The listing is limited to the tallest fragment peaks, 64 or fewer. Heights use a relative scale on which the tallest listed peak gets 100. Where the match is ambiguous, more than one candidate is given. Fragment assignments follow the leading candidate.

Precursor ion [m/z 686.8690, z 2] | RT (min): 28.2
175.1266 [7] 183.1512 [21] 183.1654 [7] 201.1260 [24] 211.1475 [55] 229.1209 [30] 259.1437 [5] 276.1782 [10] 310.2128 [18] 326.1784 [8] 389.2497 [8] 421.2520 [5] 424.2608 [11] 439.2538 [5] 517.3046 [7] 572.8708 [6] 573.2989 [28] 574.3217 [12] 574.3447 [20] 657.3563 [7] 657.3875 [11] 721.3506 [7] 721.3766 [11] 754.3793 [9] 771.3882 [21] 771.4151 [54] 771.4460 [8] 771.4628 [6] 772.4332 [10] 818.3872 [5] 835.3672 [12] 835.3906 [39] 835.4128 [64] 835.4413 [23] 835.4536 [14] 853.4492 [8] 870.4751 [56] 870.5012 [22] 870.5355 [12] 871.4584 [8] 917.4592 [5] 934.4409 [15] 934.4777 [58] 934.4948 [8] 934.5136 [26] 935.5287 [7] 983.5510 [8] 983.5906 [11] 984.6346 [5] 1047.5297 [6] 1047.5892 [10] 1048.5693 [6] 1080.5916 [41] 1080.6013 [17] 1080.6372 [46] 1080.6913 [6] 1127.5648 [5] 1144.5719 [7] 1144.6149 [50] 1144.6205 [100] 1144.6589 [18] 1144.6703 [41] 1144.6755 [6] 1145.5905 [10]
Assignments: 389.2497 (y3), 517.3046 (y4), 574.3217 (y5), 721.3766 (y6), 835.4128 (y7), 934.4777 (y8), 1047.5892 (y9), 1144.6149 (y10), 229.1209 (b2), 326.1784 (b3), 439.2538 (b4), 259.1437 (y2-NH3), 771.4151 (y7-CH4SO), 818.3872 (y7-NH3), 870.4751 (y8-CH4SO), 917.4592 (y8-NH3), 983.5510 (y9-CH4SO), 1127.5648 (y10-NH3), 421.2520 (b4-H2O), 201.1260 (a2), 310.2128 (internal PLV), 424.2608 (internal PLVN)
Leading candidate: VEPLVNM(+15.99)GQITR - very high
Mods: oxidation on M7
Elemental formula: C58H101N17O19S
Error: +3.9 ppm
Intensity explained: 38%
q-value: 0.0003

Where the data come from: The study's record names Arabidopsis thaliana and Zea mays. The protease here was trypsin. Measured on TripleTOF 5600.